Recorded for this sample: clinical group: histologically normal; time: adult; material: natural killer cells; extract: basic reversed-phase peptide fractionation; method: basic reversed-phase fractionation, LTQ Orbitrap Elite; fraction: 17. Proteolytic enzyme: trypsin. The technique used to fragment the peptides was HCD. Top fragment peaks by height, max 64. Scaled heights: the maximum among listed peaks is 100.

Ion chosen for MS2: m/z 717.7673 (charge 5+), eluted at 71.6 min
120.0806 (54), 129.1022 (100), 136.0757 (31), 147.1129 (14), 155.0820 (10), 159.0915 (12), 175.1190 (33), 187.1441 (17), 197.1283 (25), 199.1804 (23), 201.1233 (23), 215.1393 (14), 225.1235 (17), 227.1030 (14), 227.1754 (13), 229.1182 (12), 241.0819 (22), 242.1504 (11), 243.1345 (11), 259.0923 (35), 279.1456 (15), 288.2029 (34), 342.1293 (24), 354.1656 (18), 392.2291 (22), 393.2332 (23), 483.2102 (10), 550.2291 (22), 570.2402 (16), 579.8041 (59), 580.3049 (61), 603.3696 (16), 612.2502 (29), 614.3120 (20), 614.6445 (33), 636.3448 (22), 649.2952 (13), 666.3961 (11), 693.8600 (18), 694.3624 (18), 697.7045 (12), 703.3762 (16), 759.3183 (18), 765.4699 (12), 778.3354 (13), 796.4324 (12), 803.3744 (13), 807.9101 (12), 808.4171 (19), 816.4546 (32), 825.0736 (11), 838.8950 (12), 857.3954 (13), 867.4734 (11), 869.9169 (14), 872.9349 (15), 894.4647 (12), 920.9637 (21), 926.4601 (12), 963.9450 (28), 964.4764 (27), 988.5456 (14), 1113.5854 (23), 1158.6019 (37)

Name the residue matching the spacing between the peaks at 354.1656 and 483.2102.
A difference of 129.0446 is observed; it matches glutamate (E), residue mass 129.0426.

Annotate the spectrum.
mz,ion
147.1129,y1 +K
796.4324,y6
867.4734,y7 +A
1158.6019,y10 +PGH
579.8041,y10++
636.3448,y11++ +I
693.8600,y12++ +D
807.9101,y14++ +DL
920.9637,y16++ +PE
614.3120,y16+++
964.4764,y17++ +S
225.1235,b2 +[Gln->pyro-Glu]-QL
354.1656,b3 +E
483.2102,b4 +E
612.2502,b5 +E
759.3183,b6 +F
1113.5854,b9 +LKI
872.9349,b15++
129.1022,y1-H2O
197.1283,a2
342.1293,internal PED
570.2402,internal PEDLD
120.0806,imm. F
136.0757,imm. Y
580.3049,y10++ 13C
614.6445,y16+++ 13C
694.3624,y12++ 13C
808.4171,y14++ 13C

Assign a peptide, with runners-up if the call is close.
[Gln->pyro-Glu]-QLEEEFLKIPSNFVSPEDLDIPGHASKDRYK
Estimated probability: 0.99

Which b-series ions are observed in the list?
b2, b3, b4, b5, b6, b9 and b15.

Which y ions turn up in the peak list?
y1, y6, y7, y10, y11, y12, y14, y16 and y17.